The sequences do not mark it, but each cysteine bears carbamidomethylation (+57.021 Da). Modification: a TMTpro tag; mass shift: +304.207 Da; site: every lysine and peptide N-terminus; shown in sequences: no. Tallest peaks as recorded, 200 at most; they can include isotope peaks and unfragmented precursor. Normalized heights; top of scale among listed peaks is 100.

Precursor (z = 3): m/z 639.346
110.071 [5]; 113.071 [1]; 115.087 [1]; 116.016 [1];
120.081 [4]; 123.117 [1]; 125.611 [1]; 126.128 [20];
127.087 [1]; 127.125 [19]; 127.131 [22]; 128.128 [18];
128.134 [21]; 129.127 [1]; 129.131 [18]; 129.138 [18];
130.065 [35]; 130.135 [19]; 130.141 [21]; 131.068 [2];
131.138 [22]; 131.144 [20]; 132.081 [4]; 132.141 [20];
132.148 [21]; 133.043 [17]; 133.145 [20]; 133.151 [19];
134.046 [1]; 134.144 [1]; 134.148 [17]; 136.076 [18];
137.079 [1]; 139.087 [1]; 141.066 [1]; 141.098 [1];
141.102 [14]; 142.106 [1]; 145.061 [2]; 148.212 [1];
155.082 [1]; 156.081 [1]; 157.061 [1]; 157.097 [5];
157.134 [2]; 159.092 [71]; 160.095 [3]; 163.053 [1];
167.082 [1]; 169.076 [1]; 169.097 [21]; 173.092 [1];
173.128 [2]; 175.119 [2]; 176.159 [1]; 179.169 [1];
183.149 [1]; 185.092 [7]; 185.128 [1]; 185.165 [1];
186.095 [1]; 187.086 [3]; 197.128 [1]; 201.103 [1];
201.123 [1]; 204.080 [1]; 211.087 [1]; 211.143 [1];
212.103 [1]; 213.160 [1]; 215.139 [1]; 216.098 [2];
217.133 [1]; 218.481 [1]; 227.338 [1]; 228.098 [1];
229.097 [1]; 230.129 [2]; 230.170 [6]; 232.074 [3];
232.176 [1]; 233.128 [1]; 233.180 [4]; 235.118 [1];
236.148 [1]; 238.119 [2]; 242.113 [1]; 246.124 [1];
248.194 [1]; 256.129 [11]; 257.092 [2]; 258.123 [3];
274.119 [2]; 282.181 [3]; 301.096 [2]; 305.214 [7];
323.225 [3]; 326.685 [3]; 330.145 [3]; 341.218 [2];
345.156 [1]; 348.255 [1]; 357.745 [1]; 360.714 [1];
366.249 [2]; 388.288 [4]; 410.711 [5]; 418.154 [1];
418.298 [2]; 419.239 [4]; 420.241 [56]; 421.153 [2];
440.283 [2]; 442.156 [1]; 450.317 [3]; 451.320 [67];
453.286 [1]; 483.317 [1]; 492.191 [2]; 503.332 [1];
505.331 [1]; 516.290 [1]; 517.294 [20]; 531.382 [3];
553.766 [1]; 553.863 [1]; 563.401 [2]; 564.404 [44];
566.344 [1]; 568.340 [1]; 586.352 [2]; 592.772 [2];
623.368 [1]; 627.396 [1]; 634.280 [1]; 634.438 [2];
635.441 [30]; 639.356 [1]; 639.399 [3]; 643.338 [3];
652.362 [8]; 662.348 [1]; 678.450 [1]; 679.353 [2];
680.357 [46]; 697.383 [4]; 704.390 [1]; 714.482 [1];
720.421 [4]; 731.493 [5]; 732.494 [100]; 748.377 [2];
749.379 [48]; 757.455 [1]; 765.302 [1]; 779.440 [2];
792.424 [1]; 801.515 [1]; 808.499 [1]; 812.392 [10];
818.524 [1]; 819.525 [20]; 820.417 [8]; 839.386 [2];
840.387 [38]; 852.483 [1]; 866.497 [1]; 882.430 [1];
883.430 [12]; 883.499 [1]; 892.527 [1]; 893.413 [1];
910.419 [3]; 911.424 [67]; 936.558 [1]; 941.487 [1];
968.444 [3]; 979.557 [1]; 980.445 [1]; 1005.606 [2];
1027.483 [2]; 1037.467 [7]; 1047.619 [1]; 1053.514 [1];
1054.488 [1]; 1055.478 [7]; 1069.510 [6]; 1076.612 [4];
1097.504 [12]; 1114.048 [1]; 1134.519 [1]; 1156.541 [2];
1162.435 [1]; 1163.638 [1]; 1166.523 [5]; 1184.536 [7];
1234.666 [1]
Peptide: DPYCAWSPAIK 99%
Explained intensity: 79% | Bonds covered: 10 of 10 | Precursor neutral mass: 1915.016 Da | Stretches of unproven order: none
Peak identities: y1 = 451.32; y2 = 564.40; y3 = 635.44; y4 = 732.49; y5 = 819.53; y6 = 1005.61; b1 = 420.24; b2 = 517.29; b3 = 680.36; b4 = 840.39; b5 = 911.42; b6 = 1097.50; b7 = 1184.54; y4-H2O = 714.48; y5-H2O = 801.52; b3-H2O = 662.35; b5-H2O = 893.41; b7-H2O = 1166.52; a3 = 652.36; a4 = 812.39; a5 = 883.43; a6 = 1069.51; a7 = 1156.54; internal PA-CO = 141.10; internal SP-CO = 157.10; internal AI-CO = 157.13; internal SP-H2O = 167.08; internal PA = 169.10; internal SP = 185.09; internal AI = 185.13; internal CA-CO = 204.08; internal AW-CO = 230.13; internal CA = 232.07; internal SPA-H2O = 238.12; internal WS-CO = 246.12; internal SPA = 256.13; internal AW = 258.12; internal WS = 274.12; internal PAI = 282.18; internal AWS = 345.16; internal CAW = 418.15; internal PYC = 421.15; internal PYCA = 492.19; internal PYCAWS = 765.30; imm C(cam) = 133.04; imm Y = 136.08; imm W = 159.09; tag ion = 305.21; reporter = 126.13; reporter = 127.13; reporter = 127.13; reporter = 128.13; reporter = 128.13; reporter = 129.13; reporter = 129.13; reporter = 129.14; reporter = 130.14; reporter = 130.14; reporter = 131.14; reporter = 131.14; reporter = 132.14; reporter = 132.15; reporter = 133.15; reporter = 133.15; reporter = 134.14; reporter = 134.15; imm C(cam) 13C = 134.05; imm Y 13C = 137.08; internal PA-CO 13C = 142.11; imm W 13C = 160.10; internal SP 13C = 186.10

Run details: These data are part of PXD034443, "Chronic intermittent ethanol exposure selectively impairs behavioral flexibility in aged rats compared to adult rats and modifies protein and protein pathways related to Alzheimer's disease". Organism of origin: Rattus norvegicus. Experimental condition: material: hippocampus; time: young adult (8 weeks old at start); tmt mix: ethanol gavage and water gavage rats; fraction: 8. Protease used: trypsin. Acquired on Q Exactive HF.